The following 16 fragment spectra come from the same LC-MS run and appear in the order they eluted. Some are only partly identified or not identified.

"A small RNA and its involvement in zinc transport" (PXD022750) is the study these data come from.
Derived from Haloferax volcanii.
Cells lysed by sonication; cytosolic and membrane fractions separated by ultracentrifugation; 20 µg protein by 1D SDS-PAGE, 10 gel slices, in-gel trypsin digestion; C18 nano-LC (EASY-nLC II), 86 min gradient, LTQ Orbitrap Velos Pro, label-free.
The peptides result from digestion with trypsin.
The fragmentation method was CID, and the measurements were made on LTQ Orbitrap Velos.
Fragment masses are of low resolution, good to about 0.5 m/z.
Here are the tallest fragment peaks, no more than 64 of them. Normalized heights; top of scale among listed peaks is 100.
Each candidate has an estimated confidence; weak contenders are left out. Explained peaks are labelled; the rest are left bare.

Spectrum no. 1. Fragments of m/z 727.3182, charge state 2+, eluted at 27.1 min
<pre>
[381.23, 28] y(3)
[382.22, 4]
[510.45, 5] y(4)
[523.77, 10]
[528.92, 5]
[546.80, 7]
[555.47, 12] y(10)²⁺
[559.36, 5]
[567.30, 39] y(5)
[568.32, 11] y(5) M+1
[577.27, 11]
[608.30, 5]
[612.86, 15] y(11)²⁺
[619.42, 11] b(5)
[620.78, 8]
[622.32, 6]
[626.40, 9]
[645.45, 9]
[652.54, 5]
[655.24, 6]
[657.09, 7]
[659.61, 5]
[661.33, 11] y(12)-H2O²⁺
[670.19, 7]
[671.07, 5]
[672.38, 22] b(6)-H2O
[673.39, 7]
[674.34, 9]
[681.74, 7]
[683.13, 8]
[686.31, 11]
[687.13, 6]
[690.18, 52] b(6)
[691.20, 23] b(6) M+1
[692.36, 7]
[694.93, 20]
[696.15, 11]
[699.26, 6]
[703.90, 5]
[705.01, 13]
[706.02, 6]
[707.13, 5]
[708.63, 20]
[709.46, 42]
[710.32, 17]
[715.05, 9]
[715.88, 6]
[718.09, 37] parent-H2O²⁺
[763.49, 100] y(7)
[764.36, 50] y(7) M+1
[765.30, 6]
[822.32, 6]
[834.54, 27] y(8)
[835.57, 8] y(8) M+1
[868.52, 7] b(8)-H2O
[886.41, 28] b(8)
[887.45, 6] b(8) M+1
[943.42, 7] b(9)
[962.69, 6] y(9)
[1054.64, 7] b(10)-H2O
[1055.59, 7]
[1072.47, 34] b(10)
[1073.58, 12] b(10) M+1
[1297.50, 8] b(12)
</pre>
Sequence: IDDM[Oxidation]QAPVGEPQH picked at isotope +1
Probability: 0.90
Other contenders: none
Formula: C60H93N17O23S

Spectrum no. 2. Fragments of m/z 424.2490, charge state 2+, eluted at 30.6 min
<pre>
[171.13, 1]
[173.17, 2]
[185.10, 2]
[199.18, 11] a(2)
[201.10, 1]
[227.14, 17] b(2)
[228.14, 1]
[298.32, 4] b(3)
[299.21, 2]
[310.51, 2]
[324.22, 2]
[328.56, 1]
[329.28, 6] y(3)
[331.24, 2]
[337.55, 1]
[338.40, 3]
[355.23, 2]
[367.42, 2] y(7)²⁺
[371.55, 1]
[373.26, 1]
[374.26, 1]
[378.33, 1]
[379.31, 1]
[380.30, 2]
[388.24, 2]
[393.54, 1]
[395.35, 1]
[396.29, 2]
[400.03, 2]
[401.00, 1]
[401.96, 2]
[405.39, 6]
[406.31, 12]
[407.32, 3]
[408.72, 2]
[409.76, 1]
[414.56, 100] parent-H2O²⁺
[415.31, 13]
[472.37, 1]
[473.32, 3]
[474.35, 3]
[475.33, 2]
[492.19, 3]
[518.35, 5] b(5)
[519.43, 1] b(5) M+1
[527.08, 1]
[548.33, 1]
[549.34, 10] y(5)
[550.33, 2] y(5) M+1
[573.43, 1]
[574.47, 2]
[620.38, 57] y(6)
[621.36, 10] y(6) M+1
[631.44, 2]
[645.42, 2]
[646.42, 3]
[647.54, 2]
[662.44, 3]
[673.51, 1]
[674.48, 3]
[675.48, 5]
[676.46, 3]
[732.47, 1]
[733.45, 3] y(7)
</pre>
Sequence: LLAGYPGR picked at isotope +1
Probability: 0.95
Other contenders: none
Formula: C39H63N11O10

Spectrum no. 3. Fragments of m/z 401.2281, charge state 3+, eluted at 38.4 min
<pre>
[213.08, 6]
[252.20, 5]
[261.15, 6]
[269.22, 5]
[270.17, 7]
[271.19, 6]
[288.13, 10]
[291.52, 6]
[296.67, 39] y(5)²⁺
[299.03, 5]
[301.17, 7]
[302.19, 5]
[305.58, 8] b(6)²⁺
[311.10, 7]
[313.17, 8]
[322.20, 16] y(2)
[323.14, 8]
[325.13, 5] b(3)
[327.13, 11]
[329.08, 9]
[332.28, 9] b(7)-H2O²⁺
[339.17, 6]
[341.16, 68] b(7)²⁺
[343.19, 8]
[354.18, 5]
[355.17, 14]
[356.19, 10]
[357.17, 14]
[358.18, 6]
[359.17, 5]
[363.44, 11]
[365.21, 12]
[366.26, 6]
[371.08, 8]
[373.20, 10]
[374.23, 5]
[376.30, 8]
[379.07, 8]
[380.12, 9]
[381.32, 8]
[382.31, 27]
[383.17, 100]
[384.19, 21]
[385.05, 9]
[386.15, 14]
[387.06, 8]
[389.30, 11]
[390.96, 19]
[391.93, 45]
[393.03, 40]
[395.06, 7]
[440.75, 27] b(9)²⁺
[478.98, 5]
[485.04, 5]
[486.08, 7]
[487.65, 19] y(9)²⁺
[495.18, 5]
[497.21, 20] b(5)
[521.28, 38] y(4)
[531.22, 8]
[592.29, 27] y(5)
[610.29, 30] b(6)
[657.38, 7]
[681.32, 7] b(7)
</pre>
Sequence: KVPN[Deamidated]GIAQAFR
Probability: 0.80
Other contenders: something unlisted (prob. 0.20)

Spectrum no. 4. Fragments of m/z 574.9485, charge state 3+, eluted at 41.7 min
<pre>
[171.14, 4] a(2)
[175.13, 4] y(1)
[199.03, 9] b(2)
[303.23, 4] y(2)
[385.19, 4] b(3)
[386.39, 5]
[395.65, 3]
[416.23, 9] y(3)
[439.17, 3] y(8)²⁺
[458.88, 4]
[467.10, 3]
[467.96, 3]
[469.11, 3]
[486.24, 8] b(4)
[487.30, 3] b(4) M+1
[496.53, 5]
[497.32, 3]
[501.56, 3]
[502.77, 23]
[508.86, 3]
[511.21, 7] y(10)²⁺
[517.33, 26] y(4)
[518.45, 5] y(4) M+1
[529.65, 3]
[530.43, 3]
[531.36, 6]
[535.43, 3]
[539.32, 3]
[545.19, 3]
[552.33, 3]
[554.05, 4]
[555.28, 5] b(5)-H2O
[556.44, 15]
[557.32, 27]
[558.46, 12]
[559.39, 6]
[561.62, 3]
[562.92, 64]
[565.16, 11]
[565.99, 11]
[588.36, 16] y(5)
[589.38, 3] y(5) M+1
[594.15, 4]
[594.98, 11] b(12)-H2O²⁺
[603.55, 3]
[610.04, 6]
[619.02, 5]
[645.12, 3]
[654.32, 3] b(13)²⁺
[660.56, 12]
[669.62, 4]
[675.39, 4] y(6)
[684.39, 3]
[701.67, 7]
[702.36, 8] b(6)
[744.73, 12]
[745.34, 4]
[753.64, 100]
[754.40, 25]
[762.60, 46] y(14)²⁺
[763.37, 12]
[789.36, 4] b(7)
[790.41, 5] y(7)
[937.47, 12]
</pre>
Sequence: VVWTSESGSN[Deamidated]SATLQR
Probability: 0.98
Other contenders: none
Formula: C72H115N21O28

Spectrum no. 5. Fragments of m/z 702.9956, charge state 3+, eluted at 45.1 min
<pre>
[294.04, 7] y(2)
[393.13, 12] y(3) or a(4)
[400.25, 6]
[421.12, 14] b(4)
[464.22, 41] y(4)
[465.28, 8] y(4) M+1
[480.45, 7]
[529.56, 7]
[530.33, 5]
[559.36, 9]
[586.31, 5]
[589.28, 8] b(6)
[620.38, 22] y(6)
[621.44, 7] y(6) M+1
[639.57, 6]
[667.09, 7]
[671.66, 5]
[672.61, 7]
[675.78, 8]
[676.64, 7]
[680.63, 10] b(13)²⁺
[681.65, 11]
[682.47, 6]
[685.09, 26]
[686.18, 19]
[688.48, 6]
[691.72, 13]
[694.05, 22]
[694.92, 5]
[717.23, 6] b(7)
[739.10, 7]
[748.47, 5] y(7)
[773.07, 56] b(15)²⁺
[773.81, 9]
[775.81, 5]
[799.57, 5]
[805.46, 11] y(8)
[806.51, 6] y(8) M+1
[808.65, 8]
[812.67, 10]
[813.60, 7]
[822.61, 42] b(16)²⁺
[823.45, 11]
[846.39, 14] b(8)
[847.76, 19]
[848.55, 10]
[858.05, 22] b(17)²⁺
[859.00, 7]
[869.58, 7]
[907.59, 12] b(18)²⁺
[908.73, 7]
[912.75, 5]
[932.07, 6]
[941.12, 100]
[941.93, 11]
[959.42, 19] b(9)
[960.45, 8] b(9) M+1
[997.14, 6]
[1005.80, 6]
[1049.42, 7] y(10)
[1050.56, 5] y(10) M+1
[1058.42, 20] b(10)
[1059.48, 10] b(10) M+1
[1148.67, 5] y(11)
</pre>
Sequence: HN[Ammonia-loss]GEPAQEIVDEGQGVAVM[Oxidation]K
Probability: 0.65
Other contenders: something unlisted (prob. 0.35)

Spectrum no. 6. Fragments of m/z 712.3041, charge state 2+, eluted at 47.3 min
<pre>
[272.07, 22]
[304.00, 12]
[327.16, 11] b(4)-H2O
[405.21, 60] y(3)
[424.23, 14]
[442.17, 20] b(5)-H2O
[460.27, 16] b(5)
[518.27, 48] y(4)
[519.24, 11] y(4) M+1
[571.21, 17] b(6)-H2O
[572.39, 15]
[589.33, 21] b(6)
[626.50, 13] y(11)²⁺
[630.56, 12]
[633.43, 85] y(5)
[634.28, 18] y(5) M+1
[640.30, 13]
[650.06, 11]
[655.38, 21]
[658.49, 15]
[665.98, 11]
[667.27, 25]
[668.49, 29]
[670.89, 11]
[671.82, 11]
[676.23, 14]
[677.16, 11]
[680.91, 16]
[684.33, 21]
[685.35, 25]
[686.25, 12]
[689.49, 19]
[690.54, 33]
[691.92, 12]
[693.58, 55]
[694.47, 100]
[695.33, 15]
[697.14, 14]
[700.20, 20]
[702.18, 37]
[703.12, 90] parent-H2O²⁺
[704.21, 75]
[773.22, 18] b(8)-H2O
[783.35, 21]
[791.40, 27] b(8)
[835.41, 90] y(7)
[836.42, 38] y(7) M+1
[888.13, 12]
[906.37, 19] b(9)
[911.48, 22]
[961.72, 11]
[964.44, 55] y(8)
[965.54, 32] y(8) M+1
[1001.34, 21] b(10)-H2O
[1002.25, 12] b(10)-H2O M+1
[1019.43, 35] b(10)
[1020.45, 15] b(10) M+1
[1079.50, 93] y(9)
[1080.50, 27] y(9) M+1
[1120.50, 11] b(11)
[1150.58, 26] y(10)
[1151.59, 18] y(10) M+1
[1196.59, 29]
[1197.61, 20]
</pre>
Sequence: N[Deamidated]GTADEMADITER
Probability: 0.98
Other contenders: none
Formula: C55H90N16O26S

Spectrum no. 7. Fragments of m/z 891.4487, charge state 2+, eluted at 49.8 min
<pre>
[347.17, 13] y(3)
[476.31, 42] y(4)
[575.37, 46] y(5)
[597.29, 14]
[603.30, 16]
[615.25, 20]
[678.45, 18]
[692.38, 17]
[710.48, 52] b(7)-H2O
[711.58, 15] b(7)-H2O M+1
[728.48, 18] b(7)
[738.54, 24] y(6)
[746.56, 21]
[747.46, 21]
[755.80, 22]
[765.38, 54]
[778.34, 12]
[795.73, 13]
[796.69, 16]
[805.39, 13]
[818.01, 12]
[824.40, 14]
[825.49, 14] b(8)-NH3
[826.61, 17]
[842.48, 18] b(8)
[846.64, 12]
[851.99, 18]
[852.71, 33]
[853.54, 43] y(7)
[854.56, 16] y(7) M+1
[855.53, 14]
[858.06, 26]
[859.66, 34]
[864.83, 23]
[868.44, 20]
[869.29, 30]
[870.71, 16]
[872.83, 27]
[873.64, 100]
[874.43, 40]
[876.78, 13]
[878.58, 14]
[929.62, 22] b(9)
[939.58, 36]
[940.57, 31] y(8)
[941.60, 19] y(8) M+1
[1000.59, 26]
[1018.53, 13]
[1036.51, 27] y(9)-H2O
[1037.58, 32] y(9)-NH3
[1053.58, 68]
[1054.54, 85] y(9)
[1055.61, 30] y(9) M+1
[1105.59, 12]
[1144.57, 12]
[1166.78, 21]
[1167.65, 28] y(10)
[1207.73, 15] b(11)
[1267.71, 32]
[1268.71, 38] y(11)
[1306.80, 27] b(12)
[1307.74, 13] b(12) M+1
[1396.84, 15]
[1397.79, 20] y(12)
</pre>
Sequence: TAVLETINSN[Deamidated]YVETAR
Probability: 0.95
Other contenders: none
Formula: C76H124N20O29

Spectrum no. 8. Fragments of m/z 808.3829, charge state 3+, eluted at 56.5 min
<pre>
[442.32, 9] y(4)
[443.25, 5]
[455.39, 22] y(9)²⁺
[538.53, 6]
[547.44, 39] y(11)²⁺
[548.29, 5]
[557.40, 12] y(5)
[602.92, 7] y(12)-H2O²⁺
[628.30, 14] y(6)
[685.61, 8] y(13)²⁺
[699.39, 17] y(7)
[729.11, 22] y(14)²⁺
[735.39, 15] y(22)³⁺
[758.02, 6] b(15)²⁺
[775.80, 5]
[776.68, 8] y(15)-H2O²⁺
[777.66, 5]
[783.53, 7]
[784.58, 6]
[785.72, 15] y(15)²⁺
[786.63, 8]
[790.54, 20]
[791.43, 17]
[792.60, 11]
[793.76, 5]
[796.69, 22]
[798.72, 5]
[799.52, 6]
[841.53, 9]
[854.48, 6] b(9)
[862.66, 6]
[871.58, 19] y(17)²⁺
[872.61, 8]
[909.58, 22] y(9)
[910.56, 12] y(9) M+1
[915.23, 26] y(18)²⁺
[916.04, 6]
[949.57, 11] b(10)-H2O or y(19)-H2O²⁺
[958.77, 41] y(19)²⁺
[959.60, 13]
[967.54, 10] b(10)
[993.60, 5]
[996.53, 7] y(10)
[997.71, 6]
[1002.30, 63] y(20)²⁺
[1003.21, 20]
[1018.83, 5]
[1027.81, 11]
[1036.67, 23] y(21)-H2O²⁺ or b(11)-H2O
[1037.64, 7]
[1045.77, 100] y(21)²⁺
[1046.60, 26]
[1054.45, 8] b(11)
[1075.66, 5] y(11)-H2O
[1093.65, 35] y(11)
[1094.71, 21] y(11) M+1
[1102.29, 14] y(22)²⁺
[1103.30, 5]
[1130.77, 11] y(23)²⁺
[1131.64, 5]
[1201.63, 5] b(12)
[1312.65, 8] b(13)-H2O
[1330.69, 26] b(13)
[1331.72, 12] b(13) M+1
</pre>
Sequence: YGLSSSSGDISFEPSPIAAN[Deamidated]GTHK
Probability: 0.90
Other contenders: none
Formula: C105H159N27O39

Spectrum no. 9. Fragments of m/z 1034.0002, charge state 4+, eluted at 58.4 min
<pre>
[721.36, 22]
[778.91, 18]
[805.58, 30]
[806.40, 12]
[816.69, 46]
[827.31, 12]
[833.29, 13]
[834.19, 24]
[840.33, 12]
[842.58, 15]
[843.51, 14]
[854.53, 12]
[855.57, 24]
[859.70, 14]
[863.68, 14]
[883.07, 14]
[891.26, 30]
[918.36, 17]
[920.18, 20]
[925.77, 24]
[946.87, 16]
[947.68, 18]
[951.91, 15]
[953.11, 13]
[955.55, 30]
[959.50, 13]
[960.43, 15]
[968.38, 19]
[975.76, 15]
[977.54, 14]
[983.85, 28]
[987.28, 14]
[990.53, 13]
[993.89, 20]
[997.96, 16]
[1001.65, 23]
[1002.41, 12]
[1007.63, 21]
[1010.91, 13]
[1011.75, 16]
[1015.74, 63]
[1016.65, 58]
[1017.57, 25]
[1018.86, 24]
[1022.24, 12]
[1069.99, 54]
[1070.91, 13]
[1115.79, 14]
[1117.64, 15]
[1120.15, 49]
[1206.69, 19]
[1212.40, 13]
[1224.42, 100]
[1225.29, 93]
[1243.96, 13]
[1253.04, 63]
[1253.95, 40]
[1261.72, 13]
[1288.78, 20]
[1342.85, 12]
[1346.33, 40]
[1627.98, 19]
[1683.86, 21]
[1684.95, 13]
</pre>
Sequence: no confident match

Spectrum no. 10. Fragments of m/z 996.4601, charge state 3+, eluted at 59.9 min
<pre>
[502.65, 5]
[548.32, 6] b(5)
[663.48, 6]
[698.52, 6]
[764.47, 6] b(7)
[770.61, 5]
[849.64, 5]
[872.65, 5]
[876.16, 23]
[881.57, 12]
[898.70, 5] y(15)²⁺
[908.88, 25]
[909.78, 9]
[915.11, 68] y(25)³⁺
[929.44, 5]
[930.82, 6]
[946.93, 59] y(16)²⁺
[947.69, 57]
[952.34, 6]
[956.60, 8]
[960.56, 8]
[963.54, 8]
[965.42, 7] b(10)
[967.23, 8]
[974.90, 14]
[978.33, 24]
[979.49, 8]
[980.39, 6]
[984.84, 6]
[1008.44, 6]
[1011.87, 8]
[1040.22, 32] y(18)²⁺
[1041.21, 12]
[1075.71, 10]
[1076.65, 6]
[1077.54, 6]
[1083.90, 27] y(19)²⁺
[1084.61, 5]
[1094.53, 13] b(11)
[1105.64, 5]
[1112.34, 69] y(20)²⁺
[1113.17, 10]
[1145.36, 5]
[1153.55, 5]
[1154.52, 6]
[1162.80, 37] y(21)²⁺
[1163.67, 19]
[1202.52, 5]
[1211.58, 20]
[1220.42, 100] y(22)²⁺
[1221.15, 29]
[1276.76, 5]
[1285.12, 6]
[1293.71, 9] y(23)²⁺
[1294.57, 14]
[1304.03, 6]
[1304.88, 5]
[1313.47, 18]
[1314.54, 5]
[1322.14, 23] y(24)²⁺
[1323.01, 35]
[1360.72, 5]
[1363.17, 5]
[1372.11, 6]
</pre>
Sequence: DEVGFDTGSGEPQENFVADM[Oxidation]SIEQLKK picked at isotope +1
Probability: 0.80
Other contenders: DEVGFDTGSGEPQEN[Deamidated]FVADM[Oxidation]SIEQLKK (prob. 0.05); something unlisted (prob. 0.15)

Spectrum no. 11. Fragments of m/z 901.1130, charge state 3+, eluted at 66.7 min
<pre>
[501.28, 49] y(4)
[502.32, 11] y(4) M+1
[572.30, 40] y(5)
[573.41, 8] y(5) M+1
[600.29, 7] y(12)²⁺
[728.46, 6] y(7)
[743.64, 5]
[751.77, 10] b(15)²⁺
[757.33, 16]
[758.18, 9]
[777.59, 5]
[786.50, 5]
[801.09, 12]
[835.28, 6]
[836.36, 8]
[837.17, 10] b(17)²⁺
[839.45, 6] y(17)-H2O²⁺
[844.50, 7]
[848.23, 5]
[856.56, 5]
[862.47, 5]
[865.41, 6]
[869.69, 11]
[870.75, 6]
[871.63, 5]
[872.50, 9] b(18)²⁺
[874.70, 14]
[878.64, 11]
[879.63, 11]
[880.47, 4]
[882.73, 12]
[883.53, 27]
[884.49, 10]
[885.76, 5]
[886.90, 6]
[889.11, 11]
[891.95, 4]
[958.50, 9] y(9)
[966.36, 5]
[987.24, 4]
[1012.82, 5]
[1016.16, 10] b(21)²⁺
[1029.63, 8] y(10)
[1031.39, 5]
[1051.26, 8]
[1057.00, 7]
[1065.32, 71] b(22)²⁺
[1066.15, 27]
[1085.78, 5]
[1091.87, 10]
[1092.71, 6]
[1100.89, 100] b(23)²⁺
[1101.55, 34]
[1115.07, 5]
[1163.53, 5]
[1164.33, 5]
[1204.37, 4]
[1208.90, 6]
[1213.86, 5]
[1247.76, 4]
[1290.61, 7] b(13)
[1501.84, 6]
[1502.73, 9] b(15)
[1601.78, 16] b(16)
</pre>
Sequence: N[Deamidated]M[Oxidation]ITGASQADNAVLVVAADDGVAPQTR
Probability: 0.45
Other contenders: NM[Oxidation]ITGASQ[Deamidated]ADNAVLVVAADDGVAPQTR (prob. 0.20); NM[Oxidation]ITGASQADN[Deamidated]AVLVVAADDGVAPQTR (prob. 0.10); NM[Oxidation]ITGASQADNAVLVVAADDGVAPQTR picked at isotope +1 (prob. 0.10); something unlisted (prob. 0.15)

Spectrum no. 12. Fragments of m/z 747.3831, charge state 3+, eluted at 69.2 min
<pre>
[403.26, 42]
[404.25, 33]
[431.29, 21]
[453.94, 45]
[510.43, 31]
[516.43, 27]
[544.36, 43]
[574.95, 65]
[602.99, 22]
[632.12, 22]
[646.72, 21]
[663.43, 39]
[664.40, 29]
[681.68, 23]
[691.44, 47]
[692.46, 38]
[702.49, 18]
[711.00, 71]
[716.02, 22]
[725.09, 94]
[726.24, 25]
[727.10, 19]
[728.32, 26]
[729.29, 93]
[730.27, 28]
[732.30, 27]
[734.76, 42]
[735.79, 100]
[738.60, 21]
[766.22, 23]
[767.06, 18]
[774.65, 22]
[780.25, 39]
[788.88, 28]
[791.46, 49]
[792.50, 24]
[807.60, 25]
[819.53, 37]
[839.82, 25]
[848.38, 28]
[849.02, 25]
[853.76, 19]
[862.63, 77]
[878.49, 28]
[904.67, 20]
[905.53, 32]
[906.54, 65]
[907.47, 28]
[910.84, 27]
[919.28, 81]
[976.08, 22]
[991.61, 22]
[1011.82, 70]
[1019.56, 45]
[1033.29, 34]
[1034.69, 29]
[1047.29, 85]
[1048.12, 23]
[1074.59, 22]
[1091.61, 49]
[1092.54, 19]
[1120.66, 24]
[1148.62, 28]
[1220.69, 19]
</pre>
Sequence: unidentified

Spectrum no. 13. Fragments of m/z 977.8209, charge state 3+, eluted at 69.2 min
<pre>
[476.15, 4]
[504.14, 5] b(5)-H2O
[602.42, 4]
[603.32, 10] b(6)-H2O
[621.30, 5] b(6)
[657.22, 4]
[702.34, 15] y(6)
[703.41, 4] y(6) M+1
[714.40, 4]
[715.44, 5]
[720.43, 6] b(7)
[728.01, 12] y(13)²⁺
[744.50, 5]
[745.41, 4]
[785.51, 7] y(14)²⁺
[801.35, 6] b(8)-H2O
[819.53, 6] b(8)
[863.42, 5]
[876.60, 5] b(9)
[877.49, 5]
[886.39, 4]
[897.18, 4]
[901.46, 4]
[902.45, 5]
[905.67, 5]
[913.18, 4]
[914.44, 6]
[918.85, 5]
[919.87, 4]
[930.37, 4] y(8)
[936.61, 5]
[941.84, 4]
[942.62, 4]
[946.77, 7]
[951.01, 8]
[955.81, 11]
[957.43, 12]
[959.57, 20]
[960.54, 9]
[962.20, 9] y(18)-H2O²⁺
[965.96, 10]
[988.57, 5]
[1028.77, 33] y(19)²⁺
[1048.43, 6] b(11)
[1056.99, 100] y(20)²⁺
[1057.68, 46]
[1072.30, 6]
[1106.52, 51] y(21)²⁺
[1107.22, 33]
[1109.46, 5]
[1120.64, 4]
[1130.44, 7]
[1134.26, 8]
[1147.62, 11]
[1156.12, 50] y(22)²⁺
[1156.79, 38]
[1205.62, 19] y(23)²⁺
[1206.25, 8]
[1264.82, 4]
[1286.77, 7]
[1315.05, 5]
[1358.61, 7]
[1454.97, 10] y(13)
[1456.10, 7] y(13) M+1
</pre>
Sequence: EGGDYVVVGN[Deamidated]GSQVDPVAEKLDLGYPPR
Probability: 0.85
Other contenders: something unlisted (prob. 0.15)
Formula: C129H199N33O45

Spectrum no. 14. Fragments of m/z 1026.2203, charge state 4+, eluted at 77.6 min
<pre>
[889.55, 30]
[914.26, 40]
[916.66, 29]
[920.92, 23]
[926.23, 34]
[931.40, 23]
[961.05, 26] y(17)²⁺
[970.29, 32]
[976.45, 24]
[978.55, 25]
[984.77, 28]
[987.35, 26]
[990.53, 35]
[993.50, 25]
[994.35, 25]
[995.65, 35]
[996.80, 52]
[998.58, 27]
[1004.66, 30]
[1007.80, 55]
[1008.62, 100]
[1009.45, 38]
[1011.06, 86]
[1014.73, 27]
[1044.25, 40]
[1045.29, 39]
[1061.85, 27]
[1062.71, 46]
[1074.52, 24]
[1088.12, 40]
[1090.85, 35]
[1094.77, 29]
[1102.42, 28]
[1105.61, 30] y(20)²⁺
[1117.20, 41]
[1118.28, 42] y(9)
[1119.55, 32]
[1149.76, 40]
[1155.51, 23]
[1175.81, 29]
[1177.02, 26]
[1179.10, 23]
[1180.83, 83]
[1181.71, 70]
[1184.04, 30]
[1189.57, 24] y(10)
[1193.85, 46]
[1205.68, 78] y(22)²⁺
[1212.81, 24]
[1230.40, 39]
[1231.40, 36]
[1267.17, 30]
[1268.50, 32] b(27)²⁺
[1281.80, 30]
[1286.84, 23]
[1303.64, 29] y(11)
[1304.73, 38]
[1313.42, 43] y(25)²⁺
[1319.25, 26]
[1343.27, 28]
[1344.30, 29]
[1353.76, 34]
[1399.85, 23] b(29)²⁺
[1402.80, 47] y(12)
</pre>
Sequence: ITDSEILTSSGGDVTGSAISSSDAGNLYVNADYNYESAEK picked at isotope +1
Probability: 0.55
Other contenders: something unlisted (prob. 0.45)

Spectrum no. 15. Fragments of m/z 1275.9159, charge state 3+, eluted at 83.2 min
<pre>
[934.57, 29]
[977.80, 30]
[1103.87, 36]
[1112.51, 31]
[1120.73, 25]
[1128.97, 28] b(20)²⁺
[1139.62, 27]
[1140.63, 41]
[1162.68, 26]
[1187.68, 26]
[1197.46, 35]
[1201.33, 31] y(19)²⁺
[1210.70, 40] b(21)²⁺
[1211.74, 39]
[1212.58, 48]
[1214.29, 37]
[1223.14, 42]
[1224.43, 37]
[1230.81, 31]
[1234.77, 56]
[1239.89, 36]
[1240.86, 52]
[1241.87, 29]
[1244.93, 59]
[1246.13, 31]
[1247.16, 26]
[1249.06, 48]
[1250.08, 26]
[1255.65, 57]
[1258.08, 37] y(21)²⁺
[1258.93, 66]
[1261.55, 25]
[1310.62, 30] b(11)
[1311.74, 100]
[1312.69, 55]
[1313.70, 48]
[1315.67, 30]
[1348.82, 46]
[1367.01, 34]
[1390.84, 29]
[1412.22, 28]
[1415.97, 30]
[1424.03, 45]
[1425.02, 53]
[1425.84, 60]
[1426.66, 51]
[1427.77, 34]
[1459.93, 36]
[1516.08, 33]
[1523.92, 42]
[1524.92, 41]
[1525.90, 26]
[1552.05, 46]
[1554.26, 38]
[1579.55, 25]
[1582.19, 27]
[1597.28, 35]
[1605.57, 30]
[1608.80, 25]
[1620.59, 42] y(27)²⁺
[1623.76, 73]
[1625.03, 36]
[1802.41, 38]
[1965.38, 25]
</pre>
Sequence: DILDEMGPYLYGGEM[Oxidation]IRSVTYEDSTWEDLPWK picked at isotope +1
Probability: 0.60
Other contenders: something unlisted (prob. 0.40)

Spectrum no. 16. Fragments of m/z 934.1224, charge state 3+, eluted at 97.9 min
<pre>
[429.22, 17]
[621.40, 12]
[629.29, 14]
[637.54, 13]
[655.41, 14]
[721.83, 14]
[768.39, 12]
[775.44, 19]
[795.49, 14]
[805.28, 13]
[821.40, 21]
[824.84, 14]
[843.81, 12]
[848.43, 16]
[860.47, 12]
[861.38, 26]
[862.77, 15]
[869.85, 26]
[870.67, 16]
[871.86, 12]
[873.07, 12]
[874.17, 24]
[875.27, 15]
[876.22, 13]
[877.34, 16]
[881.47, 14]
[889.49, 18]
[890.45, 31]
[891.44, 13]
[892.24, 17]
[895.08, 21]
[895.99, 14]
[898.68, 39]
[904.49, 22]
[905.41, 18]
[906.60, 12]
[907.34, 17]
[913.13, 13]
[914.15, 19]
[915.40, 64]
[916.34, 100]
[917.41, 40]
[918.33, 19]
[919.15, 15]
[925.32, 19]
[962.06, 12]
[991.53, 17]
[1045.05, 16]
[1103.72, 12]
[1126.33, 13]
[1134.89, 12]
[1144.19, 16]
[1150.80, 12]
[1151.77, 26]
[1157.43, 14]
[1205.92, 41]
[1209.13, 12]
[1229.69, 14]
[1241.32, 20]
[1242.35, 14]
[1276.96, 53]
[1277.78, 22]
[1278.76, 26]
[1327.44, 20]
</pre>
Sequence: unassigned